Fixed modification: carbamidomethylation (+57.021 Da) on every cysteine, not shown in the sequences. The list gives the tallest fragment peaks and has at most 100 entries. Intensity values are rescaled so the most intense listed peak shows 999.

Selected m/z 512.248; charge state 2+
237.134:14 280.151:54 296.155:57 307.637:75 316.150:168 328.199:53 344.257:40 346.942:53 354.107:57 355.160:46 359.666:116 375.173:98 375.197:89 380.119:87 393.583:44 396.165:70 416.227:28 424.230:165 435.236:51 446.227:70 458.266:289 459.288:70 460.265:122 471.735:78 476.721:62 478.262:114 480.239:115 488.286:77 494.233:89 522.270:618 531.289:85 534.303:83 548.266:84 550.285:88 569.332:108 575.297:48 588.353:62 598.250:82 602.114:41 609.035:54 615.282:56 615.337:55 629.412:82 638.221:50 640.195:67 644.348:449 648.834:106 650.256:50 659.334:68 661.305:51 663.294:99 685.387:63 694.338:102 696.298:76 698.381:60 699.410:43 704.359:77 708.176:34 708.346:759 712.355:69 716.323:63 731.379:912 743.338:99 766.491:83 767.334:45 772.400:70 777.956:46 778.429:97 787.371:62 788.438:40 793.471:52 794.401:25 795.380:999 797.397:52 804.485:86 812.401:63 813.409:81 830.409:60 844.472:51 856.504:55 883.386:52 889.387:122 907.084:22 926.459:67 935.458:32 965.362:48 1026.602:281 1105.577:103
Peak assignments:
  316.150 b3
  435.236 y3
  446.227 y7-NH3(2+)
  522.270 y4
  644.348 y5-CH4SO
  708.346 y5
  731.379 y6-CH4SO
  795.380 y6
Suggested sequence: DLSWSM[Oxidation]LR 98%
Modifications: oxidation on M6 | Calculated monoisotopic mass: 1022.4855 Da | Matched intensity: 40% | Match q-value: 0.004 | Taxon: Rattus norvegicus | Neutral mass: 1022.481 Da | Order taken from the database: D1-L2, M6-R8

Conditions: Sample source (organism): Rattus norvegicus. Recorded for this sample: material: mesenteric artery; extract: anti-acetylated tubulin immunoprecipitation, trypsin and Glu-C digest. Proteins were cut into peptides with trypsin. Instrument | timsTOF Pro. Charge deconvolution was applied to those fragments whose charge was readable.